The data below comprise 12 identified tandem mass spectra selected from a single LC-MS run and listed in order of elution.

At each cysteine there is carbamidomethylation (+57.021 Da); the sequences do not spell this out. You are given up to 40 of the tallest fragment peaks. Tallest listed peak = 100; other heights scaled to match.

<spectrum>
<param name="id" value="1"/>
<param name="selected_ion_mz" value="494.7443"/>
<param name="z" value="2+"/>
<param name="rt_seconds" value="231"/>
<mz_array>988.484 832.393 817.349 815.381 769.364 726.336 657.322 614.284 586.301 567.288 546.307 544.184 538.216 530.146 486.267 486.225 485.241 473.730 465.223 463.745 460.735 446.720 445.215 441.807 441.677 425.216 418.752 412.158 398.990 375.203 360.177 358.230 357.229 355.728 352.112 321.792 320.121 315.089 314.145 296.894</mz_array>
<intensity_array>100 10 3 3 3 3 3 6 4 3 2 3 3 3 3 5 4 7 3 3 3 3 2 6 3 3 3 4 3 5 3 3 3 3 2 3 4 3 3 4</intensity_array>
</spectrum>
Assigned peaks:
y3: 375.20
y7: 832.39
b4: 485.24
b5: 614.28
parent-NH3^2: 486.23
parent: 988.48
Candidate: RAEQEAER
Assignment confidence: highly likely, 90%
Lower-ranked matches: n/a
Molecular formula: C38H65N15O16
Calculated monoisotopic mass: 987.4734 Da
Bonds covered: 3 of 7
Organism: Caulobacter vibrioides

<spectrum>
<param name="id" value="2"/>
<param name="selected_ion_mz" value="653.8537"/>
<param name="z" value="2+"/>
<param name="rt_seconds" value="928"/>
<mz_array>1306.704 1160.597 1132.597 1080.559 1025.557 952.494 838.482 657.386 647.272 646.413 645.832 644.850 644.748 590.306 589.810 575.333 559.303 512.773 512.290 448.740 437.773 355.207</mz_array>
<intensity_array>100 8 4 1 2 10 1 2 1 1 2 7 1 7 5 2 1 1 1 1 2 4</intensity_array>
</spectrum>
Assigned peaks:
y3: 355.21
b5: 575.33
b8: 952.49
b10: 1160.60
b6-NH3: 657.39
a10: 1132.60
parent-H2O^2: 644.85
parent: 1306.70
Candidate: ARPLHVYDAHK
Assignment confidence: highly likely, 90%
Lower-ranked matches: n/a
Molecular formula: C59H91N19O15
Calculated monoisotopic mass: 1305.6942 Da
Bonds covered: 3 of 10
Organism: Caulobacter vibrioides

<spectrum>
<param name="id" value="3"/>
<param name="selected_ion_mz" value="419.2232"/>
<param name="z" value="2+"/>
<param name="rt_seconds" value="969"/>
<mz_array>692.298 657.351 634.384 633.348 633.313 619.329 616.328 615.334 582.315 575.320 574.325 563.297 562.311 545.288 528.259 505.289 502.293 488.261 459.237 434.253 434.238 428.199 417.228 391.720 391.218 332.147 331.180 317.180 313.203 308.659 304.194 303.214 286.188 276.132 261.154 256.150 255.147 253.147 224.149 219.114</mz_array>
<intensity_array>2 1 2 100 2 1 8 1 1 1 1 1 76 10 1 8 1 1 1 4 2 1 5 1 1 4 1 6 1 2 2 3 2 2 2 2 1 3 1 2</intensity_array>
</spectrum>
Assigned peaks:
y2: 303.21
y3: 434.25
y4: 505.29
y4^2: 253.15
y5: 562.31
y6: 633.35
y6^2: 317.18
b3: 276.13
y2-NH3: 286.19
y3-NH3: 417.23
y4-NH3: 488.26
y5-NH3: 545.29
y6-NH3: 616.33
y6-NH3^2: 308.66
FA internal: 219.11
AMK internal: 331.18
Candidate: GFAGAMKR
Assignment confidence: almost certain, 99%
Lower-ranked matches: n/a
Molecular formula: C36H60N12O9S
Calculated monoisotopic mass: 836.4327 Da
Bonds covered: 5 of 7
Organism: Caulobacter vibrioides

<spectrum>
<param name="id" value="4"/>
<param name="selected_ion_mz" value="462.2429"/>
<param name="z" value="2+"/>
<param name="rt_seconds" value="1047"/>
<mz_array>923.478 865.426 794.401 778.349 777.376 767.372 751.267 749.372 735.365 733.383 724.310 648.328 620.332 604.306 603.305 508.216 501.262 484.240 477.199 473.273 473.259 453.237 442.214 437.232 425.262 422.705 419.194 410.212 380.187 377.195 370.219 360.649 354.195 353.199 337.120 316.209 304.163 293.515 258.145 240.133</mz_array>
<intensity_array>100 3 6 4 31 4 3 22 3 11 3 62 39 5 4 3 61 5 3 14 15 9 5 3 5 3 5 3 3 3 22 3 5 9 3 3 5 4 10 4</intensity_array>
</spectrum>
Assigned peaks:
y7: 767.37
b4: 370.22
b5: 501.26
b6: 648.33
b7: 777.38
y2-H2O: 258.15
y7-H2O: 749.37
b4-NH3: 353.20
b5-NH3: 484.24
b7-H2O^2: 380.19
a6: 620.33
parent-H2O^2: 453.24
parent: 923.48
Candidate: RAAAMFEK
Assignment confidence: almost certain, 99%
Lower-ranked matches: n/a
Molecular formula: C40H66N12O11S
Calculated monoisotopic mass: 922.4695 Da
Bonds covered: 5 of 7
Organism: Caulobacter vibrioides

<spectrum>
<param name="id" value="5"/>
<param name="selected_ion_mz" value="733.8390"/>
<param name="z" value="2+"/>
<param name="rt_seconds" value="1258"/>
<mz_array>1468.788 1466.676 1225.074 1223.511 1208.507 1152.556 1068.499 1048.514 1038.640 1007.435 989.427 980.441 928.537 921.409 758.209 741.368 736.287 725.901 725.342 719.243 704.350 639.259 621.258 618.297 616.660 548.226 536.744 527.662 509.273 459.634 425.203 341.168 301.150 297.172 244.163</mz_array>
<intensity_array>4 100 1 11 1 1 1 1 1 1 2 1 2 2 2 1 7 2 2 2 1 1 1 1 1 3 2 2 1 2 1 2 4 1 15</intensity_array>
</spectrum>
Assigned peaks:
y2: 244.16
y6: 618.30
b5: 621.26
b6: 736.29
b9: 1007.44
b11: 1223.51
b9-H2O: 989.43
Candidate: REDYGDIASTDPK
Assignment confidence: highly likely, 90%
Lower-ranked matches: n/a
Molecular formula: C61H95N17O25
Calculated monoisotopic mass: 1465.6685 Da
Bonds covered: 5 of 12
Organism: Caulobacter vibrioides

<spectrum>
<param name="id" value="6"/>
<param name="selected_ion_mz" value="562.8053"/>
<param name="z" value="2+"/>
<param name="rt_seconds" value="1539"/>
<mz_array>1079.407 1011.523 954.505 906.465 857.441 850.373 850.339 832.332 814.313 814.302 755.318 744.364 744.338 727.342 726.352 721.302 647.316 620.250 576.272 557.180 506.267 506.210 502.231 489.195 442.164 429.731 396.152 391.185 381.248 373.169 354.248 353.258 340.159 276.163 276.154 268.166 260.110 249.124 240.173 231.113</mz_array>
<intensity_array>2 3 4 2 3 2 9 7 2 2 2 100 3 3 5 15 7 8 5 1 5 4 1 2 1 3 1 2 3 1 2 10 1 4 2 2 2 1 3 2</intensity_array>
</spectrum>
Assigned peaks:
y2: 276.16
y5: 576.27
y6: 647.32
y7: 744.36
y8: 857.44
y9: 954.51
y10: 1011.52
y10^2: 506.27
b3: 268.17
b4: 381.25
y4-NH3: 502.23
y7-H2O: 726.35
y7-NH3: 727.34
a3: 240.17
a4: 353.26
PAGN internal: 340.16
Candidate: IGPIPAGNETR
Assignment confidence: almost certain, 99%
Lower-ranked matches: n/a
Molecular formula: C48H81N15O16
Calculated monoisotopic mass: 1123.5986 Da
Bonds covered: 7 of 10
Organism: Caulobacter vibrioides

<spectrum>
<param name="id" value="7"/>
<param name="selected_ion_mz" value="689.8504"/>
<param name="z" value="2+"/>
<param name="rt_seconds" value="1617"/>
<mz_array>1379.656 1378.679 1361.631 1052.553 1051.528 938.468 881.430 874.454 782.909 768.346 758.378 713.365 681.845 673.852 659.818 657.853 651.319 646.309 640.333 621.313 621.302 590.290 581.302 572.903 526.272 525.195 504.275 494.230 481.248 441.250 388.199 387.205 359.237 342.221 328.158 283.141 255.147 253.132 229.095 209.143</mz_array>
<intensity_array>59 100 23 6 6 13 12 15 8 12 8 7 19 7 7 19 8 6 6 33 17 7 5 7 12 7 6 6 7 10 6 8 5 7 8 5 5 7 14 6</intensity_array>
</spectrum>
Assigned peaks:
y3: 387.21
y5: 621.31
y6: 768.35
y7: 881.43
y8: 938.47
y9: 1051.53
y9^2: 526.27
b3: 229.10
b4: 328.16
b5: 441.25
b8: 758.38
y8-CH4SO: 874.45
b6-NH3: 481.25
parent-CH4SO^2: 657.85
Candidate: GGNVLGLM[Oxidation]PHPDR
Assignment confidence: almost certain, 99%
Lower-ranked matches: n/a
Molecular formula: C58H95N19O18S
Calculated monoisotopic mass: 1377.6823 Da
Bonds covered: 7 of 12
Organism: Caulobacter vibrioides

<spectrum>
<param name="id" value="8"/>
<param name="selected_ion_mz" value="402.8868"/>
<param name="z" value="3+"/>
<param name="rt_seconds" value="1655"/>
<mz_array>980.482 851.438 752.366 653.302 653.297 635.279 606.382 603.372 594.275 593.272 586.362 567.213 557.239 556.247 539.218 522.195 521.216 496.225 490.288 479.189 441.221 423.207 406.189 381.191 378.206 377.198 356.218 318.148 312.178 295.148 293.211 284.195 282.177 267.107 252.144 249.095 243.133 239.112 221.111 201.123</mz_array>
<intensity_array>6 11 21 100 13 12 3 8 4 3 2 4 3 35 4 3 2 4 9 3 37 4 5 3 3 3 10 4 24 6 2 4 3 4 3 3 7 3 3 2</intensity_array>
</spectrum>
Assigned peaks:
y2: 312.18
y3: 441.22
y4: 556.25
y5: 653.30
y6: 752.37
y7: 851.44
y8: 980.48
b3: 356.22
y2-NH3: 295.15
y3-H2O: 423.21
y4-NH3: 539.22
y5-H2O^2: 318.15
EH-CO internal: 239.11
LE internal: 243.13
EH internal: 267.11
PDEH internal: 479.19
Candidate: ILEVVPDEHR
Assignment confidence: almost certain, 99%
Lower-ranked matches: n/a
Molecular formula: C53H87N15O17
Calculated monoisotopic mass: 1205.6404 Da
Bonds covered: 7 of 9
Organism: Caulobacter vibrioides

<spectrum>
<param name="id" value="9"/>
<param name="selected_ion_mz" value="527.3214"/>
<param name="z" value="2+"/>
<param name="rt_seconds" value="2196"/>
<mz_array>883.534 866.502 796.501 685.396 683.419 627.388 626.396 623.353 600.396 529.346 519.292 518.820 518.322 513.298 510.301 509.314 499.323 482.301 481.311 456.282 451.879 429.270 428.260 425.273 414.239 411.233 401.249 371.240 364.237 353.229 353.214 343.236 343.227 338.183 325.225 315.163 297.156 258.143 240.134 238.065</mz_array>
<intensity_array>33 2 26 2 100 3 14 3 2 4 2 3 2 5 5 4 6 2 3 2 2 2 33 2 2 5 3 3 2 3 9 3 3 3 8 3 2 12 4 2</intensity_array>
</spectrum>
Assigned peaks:
y3: 371.24
y4: 428.26
y8: 796.50
y9: 883.53
b3: 258.14
b7: 626.40
b8: 683.42
y3-H2O: 353.23
y4-NH3: 411.23
y5-NH3: 510.30
y9-NH3: 866.50
b3-H2O: 240.13
b4-H2O: 353.21
b6-H2O: 509.31
parent-H2O^2: 518.32
parent-NH3^2: 518.82
Candidate: GISLGVVGPVR
Assignment confidence: highly likely, 90%
Lower-ranked matches: n/a
Molecular formula: C47H84N14O13
Calculated monoisotopic mass: 1052.6342 Da
Bonds covered: 4 of 10
Organism: Caulobacter vibrioides

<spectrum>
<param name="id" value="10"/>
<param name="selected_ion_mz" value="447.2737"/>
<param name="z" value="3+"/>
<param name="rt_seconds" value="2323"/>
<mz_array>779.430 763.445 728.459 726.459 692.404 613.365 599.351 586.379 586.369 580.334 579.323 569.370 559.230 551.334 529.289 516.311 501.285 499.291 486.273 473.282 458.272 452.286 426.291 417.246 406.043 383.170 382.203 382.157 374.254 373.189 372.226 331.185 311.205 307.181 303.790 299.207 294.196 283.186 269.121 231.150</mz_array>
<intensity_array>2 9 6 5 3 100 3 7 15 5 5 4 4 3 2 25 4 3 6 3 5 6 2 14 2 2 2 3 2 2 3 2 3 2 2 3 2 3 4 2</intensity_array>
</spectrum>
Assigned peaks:
y3: 417.25
y4: 516.31
y5: 613.37
y5^2: 307.18
y6: 726.46
b5: 501.29
y4-NH3: 499.29
FGPA internal: 373.19
Candidate: KFGPALLPVIER
Assignment confidence: highly likely, 90%
Lower-ranked matches: n/a
Molecular formula: C64H106N16O15
Calculated monoisotopic mass: 1338.8024 Da
Bonds covered: 5 of 11
Organism: Caulobacter vibrioides

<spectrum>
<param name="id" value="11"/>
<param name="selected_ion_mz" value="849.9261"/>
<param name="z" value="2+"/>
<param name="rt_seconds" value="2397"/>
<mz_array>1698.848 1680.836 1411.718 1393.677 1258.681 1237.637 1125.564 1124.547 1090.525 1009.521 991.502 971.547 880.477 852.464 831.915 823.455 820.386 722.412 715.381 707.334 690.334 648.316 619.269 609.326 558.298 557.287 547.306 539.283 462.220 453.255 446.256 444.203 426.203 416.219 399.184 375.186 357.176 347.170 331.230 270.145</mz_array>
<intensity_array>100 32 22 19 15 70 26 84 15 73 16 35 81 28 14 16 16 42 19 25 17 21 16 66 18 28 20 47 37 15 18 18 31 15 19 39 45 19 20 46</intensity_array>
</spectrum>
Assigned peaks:
y3: 331.23
y4: 446.26
y5: 609.33
y6: 722.41
y7: 823.46
y8: 880.48
y9: 1009.52
y10: 1124.55
y11: 1237.64
y13: 1411.72
b4: 375.19
b5: 462.22
b7: 690.33
b11: 1090.53
y9-H2O: 991.50
y13-H2O: 1393.68
b3-H2O: 270.15
b4-H2O: 357.18
b5-H2O: 444.20
b6-H2O: 557.29
parent: 1698.85
Candidate: SSLSSLDEGTLYDALK
Assignment confidence: almost certain, 99%
Lower-ranked matches: n/a
Molecular formula: C73H119N17O29
Calculated monoisotopic mass: 1697.8360 Da
Bonds covered: 11 of 15
Organism: Caulobacter vibrioides

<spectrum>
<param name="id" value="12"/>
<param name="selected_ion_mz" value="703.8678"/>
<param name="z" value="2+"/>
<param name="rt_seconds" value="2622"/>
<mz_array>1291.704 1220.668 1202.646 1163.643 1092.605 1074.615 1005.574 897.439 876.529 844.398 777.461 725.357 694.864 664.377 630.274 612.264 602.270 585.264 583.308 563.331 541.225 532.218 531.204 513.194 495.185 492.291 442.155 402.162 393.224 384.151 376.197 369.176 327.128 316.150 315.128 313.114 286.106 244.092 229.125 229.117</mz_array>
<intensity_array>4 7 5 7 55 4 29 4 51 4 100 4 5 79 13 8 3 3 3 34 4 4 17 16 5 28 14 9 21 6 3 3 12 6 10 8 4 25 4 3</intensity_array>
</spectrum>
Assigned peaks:
y3: 393.22
y4: 492.29
y5: 563.33
y6: 664.38
y7: 777.46
y8: 876.53
y9: 1005.57
y10: 1092.61
y11: 1163.64
y12: 1220.67
y13: 1291.70
b3: 244.09
b4: 315.13
b5: 402.16
b6: 531.20
b7: 630.27
b9: 844.40
y3-NH3: 376.20
y12-H2O: 1202.65
b5-H2O: 384.15
b6-H2O: 513.19
b7-H2O: 612.26
b10-H2O: 897.44
parent-H2O^2: 694.86
EV internal: 229.12
SEV internal: 316.15
Candidate: DAGASEVLTAVFAR
Assignment confidence: almost certain, 99%
Lower-ranked matches: n/a
Molecular formula: C61H99N17O21
Calculated monoisotopic mass: 1405.7201 Da
Bonds covered: 11 of 13
Organism: Caulobacter vibrioides

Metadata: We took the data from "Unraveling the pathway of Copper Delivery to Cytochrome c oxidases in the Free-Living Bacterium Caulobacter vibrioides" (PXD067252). The sample was sourced from Caulobacter vibrioides NA1000. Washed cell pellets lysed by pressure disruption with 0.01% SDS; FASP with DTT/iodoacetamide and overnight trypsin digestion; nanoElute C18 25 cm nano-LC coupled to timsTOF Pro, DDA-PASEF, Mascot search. Sample details: strain: NA1000; material: whole cells. The proteins had been digested by trypsin. Instrument for these spectra: timsTOF Pro.